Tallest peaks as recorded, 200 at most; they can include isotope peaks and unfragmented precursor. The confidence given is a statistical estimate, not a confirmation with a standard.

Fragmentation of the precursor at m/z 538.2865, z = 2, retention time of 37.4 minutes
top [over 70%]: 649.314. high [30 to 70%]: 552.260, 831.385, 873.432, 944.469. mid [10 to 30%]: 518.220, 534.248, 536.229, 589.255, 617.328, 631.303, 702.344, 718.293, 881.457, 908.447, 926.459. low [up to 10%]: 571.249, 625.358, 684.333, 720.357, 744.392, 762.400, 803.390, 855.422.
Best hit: LAELPPGEII with an aluminium ion in place of three protons (+23.958 Da); the site is not settled
Assignment confidence: fairly confident, 90%
Not ruled out: n/a
Observed mass: 1074.558 Da
Ions assigned: 518.220 (int. PPGE[Cation:Al]I) | 534.248 (y5-H2O) | 552.260 (y5) | 631.303 (y6-H2O) | 649.314 (y6) | 744.392 (y7-H2O) | 762.400 (y7) | 803.390 (a8) | 831.385 (b8) | 873.432 (y8-H2O) | 926.459 (b9-H2O) | 944.469 (b9)

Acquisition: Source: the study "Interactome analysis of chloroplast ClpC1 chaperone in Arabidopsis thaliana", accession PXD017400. Sample organism: Arabidopsis thaliana. Sample conditions: material: rosette leaf, StrepTactin affinity eluate. Proteins were proteolysed with trypsin. Instrument | Q Exactive.